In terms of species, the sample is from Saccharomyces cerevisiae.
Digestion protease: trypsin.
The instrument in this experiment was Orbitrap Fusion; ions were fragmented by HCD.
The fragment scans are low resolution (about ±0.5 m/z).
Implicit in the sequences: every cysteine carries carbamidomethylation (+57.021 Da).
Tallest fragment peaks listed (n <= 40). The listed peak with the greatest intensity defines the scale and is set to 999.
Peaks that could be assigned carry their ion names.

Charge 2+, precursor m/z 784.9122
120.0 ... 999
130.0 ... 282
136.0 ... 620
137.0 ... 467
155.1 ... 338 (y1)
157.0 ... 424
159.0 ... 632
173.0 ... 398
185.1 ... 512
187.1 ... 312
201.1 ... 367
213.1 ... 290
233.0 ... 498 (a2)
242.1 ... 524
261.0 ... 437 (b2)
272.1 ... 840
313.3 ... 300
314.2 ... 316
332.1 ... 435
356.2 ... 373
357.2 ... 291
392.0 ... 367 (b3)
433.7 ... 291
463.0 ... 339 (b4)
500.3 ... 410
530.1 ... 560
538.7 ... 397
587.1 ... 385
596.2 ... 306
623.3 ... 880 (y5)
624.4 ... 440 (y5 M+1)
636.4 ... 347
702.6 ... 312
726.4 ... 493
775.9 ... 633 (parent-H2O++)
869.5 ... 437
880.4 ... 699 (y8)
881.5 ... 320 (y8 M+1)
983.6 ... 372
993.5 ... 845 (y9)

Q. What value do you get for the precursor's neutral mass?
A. 1567.810 Da, i.e. (m/z − 1.00728) × 2.

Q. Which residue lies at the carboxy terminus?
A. That is lysine (K).

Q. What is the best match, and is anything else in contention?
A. {"MEMALLSGIPEEIK(+8)": "99%"}

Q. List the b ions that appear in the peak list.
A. b2, b3 and b4.